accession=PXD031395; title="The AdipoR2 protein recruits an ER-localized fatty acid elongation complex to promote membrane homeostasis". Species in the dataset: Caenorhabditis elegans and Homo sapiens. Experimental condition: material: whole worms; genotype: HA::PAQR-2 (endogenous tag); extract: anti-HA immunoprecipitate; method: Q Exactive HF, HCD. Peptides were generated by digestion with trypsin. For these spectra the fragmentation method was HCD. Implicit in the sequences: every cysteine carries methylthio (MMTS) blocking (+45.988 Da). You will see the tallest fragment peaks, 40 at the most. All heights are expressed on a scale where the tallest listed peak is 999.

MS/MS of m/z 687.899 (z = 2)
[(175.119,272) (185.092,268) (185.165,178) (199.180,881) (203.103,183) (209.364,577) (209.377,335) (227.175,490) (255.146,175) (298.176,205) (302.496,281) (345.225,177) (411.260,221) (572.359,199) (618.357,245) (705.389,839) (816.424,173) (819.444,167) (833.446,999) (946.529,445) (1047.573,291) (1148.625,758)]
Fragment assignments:
- 175.119: y1
- 185.092: internal TT-18
- 199.180: a2
- 203.103: internal TT
- 227.175: b2
- 411.260: b4-18
- 618.357: y6
- 705.389: y7
- 816.424: y8-17
- 833.446: y8
- 946.529: y9
- 1047.573: y10
- 1148.625: y11
Putative IDs:
  LITTLQSGSVISR, 0.99
PTMs: none; Calculated mass: 1373.7878 Da; Bonds covered: 7 of 12; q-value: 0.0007; Stretches of unproven order: G8-S12